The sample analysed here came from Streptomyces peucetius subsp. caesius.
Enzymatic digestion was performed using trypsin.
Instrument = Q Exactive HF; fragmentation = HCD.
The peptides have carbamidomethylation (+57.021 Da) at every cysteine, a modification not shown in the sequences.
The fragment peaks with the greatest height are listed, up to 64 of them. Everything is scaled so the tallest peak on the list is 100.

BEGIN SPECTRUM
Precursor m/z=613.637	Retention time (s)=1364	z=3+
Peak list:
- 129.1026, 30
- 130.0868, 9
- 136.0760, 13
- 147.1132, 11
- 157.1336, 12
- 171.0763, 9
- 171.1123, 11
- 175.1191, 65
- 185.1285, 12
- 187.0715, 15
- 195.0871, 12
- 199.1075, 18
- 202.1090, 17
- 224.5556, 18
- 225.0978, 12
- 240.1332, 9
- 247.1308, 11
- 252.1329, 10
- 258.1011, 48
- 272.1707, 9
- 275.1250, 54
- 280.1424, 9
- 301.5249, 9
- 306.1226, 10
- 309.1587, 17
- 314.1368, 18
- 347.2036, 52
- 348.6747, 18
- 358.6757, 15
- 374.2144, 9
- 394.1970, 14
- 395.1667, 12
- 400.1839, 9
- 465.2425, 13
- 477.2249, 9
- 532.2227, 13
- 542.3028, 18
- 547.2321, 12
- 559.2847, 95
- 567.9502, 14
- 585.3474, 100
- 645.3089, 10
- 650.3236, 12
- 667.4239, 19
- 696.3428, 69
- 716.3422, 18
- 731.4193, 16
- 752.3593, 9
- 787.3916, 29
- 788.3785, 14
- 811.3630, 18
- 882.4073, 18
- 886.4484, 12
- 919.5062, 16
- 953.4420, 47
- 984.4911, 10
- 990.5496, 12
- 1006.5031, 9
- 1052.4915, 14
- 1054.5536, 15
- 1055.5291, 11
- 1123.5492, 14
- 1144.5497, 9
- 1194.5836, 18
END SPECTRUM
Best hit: HHGEAIAAVAADHPDTAR
Match confidence: very high, 99%
Modifications: none | Monoisotopic mass: 1837.8820 Da | Bonds covered: 13 of 17
Ions assigned: 175.1191: y1 | 347.2036: y3 | 559.2847: y5 | 280.1424: y5++ | 696.3428: y6 | 348.6747: y6++ | 811.3630: y7 | 882.4073: y8 | 953.4420: y9 | 477.2249: y9++ | 1123.5492: y11 | 1194.5836: y12 | 567.9502: y17+++ | 275.1250: b2 | 532.2227: b5 | 645.3089: b6 | 716.3422: b7 | 358.6757: b7++ | 787.3916: b8 | 394.1970: b8++ | 886.4484: b9 | 314.1368: b3-H2O | 247.1308: a2 | 157.1336: int AI-CO | 171.1123: int AV | 185.1285: int AI | 187.0715: int GE | 195.0871: int HG | 395.1667: int HGEA